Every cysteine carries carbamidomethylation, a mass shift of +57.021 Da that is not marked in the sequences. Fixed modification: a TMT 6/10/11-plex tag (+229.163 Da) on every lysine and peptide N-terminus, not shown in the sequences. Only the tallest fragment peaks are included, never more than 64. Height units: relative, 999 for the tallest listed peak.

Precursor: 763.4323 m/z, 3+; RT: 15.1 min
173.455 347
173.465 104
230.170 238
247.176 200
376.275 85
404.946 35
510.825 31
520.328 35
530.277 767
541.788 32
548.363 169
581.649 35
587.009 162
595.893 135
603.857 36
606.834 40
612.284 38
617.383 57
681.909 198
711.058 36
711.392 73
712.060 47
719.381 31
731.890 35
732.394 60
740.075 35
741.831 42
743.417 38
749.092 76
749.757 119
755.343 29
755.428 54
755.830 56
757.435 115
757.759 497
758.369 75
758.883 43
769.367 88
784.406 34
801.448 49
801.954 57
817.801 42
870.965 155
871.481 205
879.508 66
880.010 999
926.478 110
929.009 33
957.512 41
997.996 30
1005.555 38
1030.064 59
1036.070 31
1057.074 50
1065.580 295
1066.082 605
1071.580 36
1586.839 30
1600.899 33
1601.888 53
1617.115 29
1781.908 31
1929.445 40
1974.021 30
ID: GQDPLADRGEKDTAK 90%
Theoretical neutral mass: 2287.2741 Da
Mass error: +0.4 ppm
Share of listed intensity explained: 49%
Bonds covered: 6 of 14
Protein match: Major vault protein (MVP, Q14764)
Location: 430-444
Taxon: Homo sapiens
Precursor neutral mass: 2287.275 Da
Ion assignments: 230.170 (cleaved tag) | 376.275 (y1) | 510.825 (y5++) | 530.277 (b3) | 541.788 (b8++) | 548.363 (y3) | 587.009 (y12+++) | 603.857 (y7++) | 681.909 (y8++) | 757.435 (prec-H2O+++) | 757.759 (prec-NH3+++) | 870.965 (b12++) | 880.010 (y12++) | 926.478 (b7) | 929.009 (y13-NH3++)

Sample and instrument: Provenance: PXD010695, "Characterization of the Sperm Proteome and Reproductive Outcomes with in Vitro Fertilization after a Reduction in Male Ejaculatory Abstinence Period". Derived from Homo sapiens. Experimental condition: material: sperm from semen; clinical group: normal. Proteins were digested with trypsin. The fragmentation method was HCD, and the measurements were made on Orbitrap Fusion.